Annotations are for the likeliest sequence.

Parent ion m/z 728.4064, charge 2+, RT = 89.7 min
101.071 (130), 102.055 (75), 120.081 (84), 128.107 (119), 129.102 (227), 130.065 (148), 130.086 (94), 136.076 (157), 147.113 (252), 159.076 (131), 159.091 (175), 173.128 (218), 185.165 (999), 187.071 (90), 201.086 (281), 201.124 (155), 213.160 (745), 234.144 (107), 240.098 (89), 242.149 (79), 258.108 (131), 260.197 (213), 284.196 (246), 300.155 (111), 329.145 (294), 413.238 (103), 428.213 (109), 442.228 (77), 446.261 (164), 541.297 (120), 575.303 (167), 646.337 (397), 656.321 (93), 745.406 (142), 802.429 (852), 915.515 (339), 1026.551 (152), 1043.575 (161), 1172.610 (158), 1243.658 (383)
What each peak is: 101.071 -> immonium Q; 102.055 -> immonium E; 129.102 -> y1-H2O+; 130.086 -> y1-NH3+; 147.113 -> y1+; 159.076 -> internal-AD-CO; 185.165 -> a2+; 187.071 -> internal-AD; 201.086 -> internal-AE; 213.160 -> b2+; 240.098 -> internal-EQ-H2O; 242.149 -> internal-QL; 258.108 -> internal-EQ; 260.197 -> y2+; 284.196 -> b3+; 300.155 -> internal-VAE; 329.145 -> internal-AEQ; 413.238 -> b4+; 428.213 -> internal-VAEQ; 442.228 -> internal-AEQL; 446.261 -> y4+; 541.297 -> b5+; 575.303 -> y5+; 646.337 -> y6+; 745.406 -> y7+; 802.429 -> y8+; 915.515 -> y9+; 1026.551 -> y10-NH3+; 1043.575 -> y10+; 1172.610 -> y11+; 1243.658 -> y12+
Candidates, best first:
#1 IVAEQLGVAEADIK, probability 99%
Monoisotopic mass: 1454.7981 Da | Precursor mass error: +0.1 ppm | Bonds covered: 11 of 13 | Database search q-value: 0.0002 | Measured neutral mass: 1454.798 Da

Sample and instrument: The peptides result from digestion with trypsin. The measurements used Q Exactive HF as the mass spectrometer and HCD for fragmentation.